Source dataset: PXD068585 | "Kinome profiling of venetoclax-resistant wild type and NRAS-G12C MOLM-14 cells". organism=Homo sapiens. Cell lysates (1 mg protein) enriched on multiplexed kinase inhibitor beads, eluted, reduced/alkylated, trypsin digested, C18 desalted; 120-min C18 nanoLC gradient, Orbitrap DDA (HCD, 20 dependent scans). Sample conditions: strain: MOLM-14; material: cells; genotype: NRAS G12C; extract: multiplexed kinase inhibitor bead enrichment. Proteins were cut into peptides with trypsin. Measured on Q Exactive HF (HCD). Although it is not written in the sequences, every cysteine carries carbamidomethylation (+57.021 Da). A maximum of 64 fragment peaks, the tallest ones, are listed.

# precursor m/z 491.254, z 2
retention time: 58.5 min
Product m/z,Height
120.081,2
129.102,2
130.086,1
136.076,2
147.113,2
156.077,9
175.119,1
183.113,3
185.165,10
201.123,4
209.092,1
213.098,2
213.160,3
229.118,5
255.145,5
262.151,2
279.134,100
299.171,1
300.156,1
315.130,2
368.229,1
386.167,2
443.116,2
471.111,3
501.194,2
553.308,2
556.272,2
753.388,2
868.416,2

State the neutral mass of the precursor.
A neutral mass of 980.493 Da follows from (m/z − 1.00728) × 2.

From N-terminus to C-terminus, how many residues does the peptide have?
The peptide is 9 residues long.

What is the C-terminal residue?
H = histidine.

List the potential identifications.
1) LDAENAIVH (confident)

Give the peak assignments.
156.077 y1+, 201.123 a2+, 229.118 b2+, 255.145 y2+, 300.156 b3+, 368.229 y3+, 553.308 y5+, 753.388 y7+, 868.416 y8+